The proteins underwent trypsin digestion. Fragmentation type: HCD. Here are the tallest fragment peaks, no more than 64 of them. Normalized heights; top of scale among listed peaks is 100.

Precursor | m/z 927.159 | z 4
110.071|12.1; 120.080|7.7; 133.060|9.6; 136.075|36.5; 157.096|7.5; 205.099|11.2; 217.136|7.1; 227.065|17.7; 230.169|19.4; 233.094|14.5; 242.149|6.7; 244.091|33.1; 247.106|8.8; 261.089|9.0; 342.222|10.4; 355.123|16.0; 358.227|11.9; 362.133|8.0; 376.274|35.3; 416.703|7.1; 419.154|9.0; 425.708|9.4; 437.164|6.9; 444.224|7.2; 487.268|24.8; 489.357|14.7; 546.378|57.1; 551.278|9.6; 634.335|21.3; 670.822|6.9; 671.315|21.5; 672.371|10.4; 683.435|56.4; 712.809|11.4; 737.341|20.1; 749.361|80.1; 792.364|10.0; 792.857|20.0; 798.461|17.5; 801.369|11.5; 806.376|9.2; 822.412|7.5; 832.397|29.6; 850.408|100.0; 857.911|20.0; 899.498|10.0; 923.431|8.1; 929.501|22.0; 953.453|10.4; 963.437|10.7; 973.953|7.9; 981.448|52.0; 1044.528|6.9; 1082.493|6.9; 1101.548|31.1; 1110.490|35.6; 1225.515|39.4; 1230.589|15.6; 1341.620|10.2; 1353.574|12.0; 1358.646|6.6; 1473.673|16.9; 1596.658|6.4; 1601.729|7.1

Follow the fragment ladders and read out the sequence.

Precursor m/z 927.159, charge 4+, neutral mass 3704.607 Da.

The y-ion series, read from the C-terminus, with a start of 19.018 (water plus a proton):
y1 376.274: +357.256 = K(+229.16)
y2 489.357: +113.083 = L/I
y3 546.378: +57.021 = G
y4 683.435: +137.057 = H
y5 798.461: +115.026 = D
y6 929.501: +131.040 = M
y7 1044.528: +115.027 = D
y8 1101.548: +57.020 = G
y9 1230.589: +129.041 = E
y10 1358.646: +128.057 = Q
y11 1473.673: +115.027 = D
y12 1601.729: +128.056 = Q
Step from the last y ion to MH+: 2103.89 = unidentified residues

Beginning at a proton (1.007), read the b ions from the N-terminus:
b1 358.227: +357.220 = Q with the terminal +229.16
b2 487.268: +129.041 = E
b3 634.335: +147.067 = F
b4 749.361: +115.026 = D
b5 850.408: +101.047 = T
b6 981.448: +131.040 = M
b7 1110.490: +129.042 = E
b8 1225.515: +115.025 = D
b9 1353.574: +128.059 = Q
b(n) 1596.658: +243.084 = tentatively D + Q, or E + N, or G + W, order unknown

Across the two ladders, b 1596.658 to the complement of y 1601.729: 508.23 = unidentified residues

Together the steps give (+229.16)-QEFDTMEDQ[243.084 Da][508.23 Da]QDQEGDMDHGLK(+229.16), with each open stretch written as its mass. L = Leu or Ile.

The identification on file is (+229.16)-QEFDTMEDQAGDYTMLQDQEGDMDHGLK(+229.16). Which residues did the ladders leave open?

AGD accounts for the 243.084 gap (calc. 243.086).
YTML accounts for the 508.23 gap (calc. 508.236).
Its calculated mass is 3704.632 Da, and the precursor gives 3704.607.

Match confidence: confident
What each peak is: 850.408 = b5 | 749.361 = b4 | 546.378 = y3 | 683.435 = y4 | 981.448 = b6 | 1225.515 = b8 | 136.075 = immonium Y | 1110.490 = b7 | 376.274 = y1 | 244.091 = int(DQ) | 1101.548 = y8 | 832.397 = b5-H2O | 487.268 = b2 | 929.501 = y6 | 671.315 = y10-NH3²⁺ | 634.335 = b3 | 737.341 = y11²⁺ | 857.911 = y13²⁺ | 792.857 = y12-NH3²⁺ | 230.169 = intact tag | 798.461 = y5 | 1473.673 = y11 | 1230.589 = y9 | 489.357 = y2 | 233.094 = int(TM) | 110.071 = immonium H | 1353.574 = b9 | 358.227 = b1 | 801.369 = y12²⁺ | 205.099 = int(TM-CO) | 963.437 = b6-H2O | 953.453 = a6 | 342.222 = y4²⁺ | 1341.620 = y10-NH3 | 792.364 = y12-H2O²⁺ | 551.278 = y8²⁺ | 261.089 = int(ME) | 923.431 = y14²⁺ | 362.133 = int(TME) | 973.953 = y15²⁺ | 120.080 = immonium F | 822.412 = a5 | 1601.729 = y12 | 437.164 = int(GDYT) | 1044.528 = y7 | 670.822 = y10-H2O²⁺ | 1082.493 = a7 | 242.149 = int(LQ) | 1358.646 = y10 | 1596.658 = b12